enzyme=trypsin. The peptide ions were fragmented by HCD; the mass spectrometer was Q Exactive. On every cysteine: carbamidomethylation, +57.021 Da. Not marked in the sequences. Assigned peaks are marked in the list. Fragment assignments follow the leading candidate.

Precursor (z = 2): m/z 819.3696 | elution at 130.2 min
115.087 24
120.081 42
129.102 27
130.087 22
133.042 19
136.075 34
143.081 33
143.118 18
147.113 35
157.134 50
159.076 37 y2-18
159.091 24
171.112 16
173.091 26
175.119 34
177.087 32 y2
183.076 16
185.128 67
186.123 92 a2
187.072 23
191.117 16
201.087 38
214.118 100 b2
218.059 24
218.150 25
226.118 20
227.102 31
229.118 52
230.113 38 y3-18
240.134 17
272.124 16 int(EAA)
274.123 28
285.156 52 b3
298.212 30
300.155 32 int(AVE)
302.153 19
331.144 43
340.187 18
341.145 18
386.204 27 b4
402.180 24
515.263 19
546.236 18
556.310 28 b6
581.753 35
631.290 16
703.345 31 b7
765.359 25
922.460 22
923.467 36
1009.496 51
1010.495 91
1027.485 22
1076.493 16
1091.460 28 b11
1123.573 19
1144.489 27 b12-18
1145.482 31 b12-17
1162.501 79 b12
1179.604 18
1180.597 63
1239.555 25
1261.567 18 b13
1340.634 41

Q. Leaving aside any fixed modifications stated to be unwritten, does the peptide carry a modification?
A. Reportable modification: yes; oxidation on M7.

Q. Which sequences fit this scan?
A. NVATGLM(ox)SADDAVEAAS
ID confidence: 0.99

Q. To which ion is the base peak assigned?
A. The signal at m/z 214.118 is annotated b2: the first 2 residues (NV), charge 1+.

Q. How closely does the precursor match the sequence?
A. The m/z calculates to 819.3698, so the error is -0.2 ppm.

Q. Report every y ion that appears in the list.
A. y2.

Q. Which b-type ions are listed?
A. b2, b3, b4, b6, b7, b11, b12 and b13.